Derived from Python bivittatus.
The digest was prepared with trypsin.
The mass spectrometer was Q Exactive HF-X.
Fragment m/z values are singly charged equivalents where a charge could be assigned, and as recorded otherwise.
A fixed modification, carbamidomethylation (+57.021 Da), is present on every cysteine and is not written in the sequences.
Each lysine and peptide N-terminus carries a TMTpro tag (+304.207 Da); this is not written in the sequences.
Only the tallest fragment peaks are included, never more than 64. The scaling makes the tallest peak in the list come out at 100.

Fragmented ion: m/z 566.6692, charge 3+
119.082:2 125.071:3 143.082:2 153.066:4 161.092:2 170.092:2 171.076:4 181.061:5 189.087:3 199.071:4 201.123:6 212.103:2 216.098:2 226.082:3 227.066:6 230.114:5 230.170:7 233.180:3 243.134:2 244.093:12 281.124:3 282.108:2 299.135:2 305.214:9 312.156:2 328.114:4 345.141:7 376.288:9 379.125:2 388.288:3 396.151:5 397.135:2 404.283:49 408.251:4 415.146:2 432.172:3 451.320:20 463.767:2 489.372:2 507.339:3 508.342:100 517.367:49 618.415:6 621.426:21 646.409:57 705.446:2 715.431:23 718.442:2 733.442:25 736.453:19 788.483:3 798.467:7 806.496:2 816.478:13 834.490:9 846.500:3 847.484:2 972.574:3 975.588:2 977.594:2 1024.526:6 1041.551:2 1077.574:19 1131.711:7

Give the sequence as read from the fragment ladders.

Precursor m/z = 566.6692, charge = 3+, neutral mass = 1696.986 Da.

y ladder, read from the C-terminal end, beginning with water plus a proton (19.018):
y1 451.320: +432.302 = K(+304.21)
y2 508.342: +57.022 = G
y3 621.426: +113.084 = L/I
y4 736.453: +115.027 = D
MH+ minus the last y ion: 961.54 = unidentified residues

b series read N-terminus first; origin at a proton (1.007):
b1 404.283: +403.276 = V with the terminal +304.21
b2 517.367: +113.084 = L/I
b3 646.409: +129.042 = E
b4 733.442: +87.033 = S
b5 834.490: +101.048 = T
b7 1077.574: +243.084 = a mass that would fit D + Q, or E + N, or G + W
Subtracting water and the last b ion from MH+: 602.41 = unidentified residues

Across the two ladders, b 834.490 to the complement of y 736.453: 128.06 = Q

The spectrum is assigned to VIESTQDLGK, calculated mass 1696.986 Da. The steps do not tell L from I, so the letters chosen there are not shown by the ladders.

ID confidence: high, 99%
Labelled peaks:
161.092	ST-28 internal
171.076	ST-18 internal
189.087	ST internal
212.103	TQ-18 internal
216.098	QD-28 internal
230.114	TQ internal
243.134	IE internal
244.093	QD internal
305.214	cleaved tag
345.141	TQD internal
376.288	a1
404.283	b1
432.172	STQD internal
451.320	y1
489.372	a2
508.342	y2
517.367	b2
618.415	a3
621.426	y3
646.409	b3
705.446	a4
715.431	b4-18
718.442	y4-18
733.442	b4
736.453	y4
806.496	a5
816.478	b5-18
834.490	b5
846.500	y5-18
847.484	y5-17
1077.574	b7